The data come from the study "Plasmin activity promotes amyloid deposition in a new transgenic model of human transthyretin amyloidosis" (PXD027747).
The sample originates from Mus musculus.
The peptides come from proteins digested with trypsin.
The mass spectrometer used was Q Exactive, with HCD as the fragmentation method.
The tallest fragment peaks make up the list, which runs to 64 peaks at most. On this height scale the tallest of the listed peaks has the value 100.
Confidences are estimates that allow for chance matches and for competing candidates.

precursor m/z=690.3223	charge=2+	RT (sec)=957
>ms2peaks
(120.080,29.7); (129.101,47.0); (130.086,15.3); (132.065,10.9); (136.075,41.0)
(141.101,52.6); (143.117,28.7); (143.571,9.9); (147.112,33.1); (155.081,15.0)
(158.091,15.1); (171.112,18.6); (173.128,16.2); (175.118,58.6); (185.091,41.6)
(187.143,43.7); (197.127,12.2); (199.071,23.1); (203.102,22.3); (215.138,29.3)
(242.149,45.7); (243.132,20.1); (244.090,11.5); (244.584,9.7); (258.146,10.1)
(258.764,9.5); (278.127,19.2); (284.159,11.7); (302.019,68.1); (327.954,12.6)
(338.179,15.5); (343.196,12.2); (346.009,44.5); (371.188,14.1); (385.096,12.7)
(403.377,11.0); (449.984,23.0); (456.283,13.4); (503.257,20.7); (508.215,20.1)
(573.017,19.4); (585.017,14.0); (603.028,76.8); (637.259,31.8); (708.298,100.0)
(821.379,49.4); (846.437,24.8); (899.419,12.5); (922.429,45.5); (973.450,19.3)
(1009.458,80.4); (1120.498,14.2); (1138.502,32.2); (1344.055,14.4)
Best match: AGLESTLAETECR (prob. 0.99)
Theoretical neutral mass: 1378.6398 Da | Precursor mass error: -7.1 ppm | Matched intensity: 36% | Precursor neutral mass: 1378.630 Da
Marked peaks:
mz,ion
708.298,y6
1009.458,y9
175.118,y1
821.379,y7
242.149,b3
922.429,y8
1138.502,y10
637.259,y5
508.215,y4
278.127,y2
158.091,y1-NH3
1120.498,y10-H2O
371.188,b4
343.196,a4